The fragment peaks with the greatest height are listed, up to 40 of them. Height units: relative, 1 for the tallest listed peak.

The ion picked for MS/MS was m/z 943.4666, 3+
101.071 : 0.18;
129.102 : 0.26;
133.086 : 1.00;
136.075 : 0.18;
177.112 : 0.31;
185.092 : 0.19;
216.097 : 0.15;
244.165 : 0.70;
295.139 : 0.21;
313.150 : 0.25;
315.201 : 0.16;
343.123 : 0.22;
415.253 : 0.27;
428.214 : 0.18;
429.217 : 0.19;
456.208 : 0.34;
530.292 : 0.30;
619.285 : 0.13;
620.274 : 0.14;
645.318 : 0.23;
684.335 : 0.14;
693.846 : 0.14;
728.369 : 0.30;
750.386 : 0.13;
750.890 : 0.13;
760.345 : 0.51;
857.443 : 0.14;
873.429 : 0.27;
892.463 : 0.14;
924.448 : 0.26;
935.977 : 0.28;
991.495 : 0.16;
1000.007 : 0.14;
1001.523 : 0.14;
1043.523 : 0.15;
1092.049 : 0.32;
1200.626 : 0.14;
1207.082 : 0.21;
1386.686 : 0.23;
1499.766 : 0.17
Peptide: not identified

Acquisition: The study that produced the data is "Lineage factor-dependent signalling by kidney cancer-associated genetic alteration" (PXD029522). The material is from Homo sapiens. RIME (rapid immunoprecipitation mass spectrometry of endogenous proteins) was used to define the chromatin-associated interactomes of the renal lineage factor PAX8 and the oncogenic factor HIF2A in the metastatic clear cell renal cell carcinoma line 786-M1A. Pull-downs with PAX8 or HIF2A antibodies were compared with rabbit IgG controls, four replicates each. Conditions of this sample: material: cells; health: clear cell renal cell carcinoma; treatment: rabbit IgG control pull-down. The proteins were cleaved with trypsin. Mass spectrometer: Q Exactive. Fragmentation method: HCD.